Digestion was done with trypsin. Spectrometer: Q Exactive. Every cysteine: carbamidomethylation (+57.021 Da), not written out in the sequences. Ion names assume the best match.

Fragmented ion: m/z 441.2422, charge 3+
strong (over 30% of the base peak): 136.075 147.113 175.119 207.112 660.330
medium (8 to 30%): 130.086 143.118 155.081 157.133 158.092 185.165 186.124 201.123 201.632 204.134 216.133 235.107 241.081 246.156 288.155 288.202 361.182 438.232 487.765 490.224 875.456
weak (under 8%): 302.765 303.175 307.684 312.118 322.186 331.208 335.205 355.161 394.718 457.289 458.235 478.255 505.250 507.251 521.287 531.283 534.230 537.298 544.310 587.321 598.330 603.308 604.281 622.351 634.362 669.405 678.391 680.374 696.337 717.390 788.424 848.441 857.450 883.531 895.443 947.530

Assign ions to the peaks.
136.075 imm. Y | 158.092 y1-NH3 | 175.119 y1 | 186.124 internal KG | 207.112 a2 | 216.133 internal SK | 235.107 b2 | 361.182 y3 | 394.718 y7++ | 438.232 y8++ | 487.765 y9++ | 490.224 y4 | 544.310 y10++ | 603.308 y5 | 660.330 y6 | 788.424 y7 | 857.450 y8-H2O | 875.456 y8

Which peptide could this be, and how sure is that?
AYLVSKGIEAN(+0.98)R
Est. probability: 99%
Lower-ranked matches: none close